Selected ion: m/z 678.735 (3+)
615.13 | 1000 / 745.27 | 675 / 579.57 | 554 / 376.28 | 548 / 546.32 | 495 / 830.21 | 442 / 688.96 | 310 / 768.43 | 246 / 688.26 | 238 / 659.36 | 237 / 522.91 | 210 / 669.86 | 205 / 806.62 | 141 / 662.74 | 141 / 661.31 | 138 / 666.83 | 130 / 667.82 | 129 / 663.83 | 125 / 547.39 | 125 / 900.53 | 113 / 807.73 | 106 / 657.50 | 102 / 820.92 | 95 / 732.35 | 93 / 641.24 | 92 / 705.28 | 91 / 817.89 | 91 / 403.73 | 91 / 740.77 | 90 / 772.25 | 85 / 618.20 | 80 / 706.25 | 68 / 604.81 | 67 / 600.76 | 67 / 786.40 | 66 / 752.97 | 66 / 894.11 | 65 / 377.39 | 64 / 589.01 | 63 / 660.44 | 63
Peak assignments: {"376.28": "y_1 +K[+229.1629]", "546.32": "y_2 +K[+42.0106]", "659.36": "y_3 +L", "806.62": "y_4 +F", "403.73": "y_4²⁺", "688.96": "y_9²⁺", "786.40": "b_5", "522.91": "b_7²⁺ +EE", "579.57": "b_8²⁺ +I", "615.13": "b_9²⁺ +A", "688.26": "b_10²⁺ +F", "830.21": "b_12²⁺ +LK[+42.0106]", "768.43": "b_5-H2O", "820.92": "b_12-H2O²⁺", "745.27": "y_10²⁺ or b_11²⁺", "377.39": "y_1 iso1", "547.39": "y_2 iso1", "660.44": "y_3 iso1"}
Candidate: [+229.1629]-VESLQEEIAFLK[+42.0106]K[+229.1629], almost certain, 99%
Calculated monoisotopic mass: 2033.1814 Da; Share of listed intensity explained: 72%; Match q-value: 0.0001; Source protein: Vimentin (VIM, P08670); Measured neutral mass: 2033.183 Da; Stretches of unproven order: V1-L4

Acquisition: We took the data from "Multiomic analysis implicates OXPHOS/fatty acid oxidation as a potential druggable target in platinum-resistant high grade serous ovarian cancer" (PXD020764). Species sampled: Homo sapiens. Sample conditions: material: cells; health: high grade serous ovarian cancer; extract: acetyl-lysine peptide enrichment (acetylome); multiplexed conditions: cell line pairs (platinum-sensitive and resistant), carboplatin 8 h, 24 h or vehicle, plus bridge channel. Peptides were generated by digestion with trypsin. Fragment spectra were generated by CID and measured on Orbitrap Fusion. Expect fragment mass errors of up to 0.5 m/z.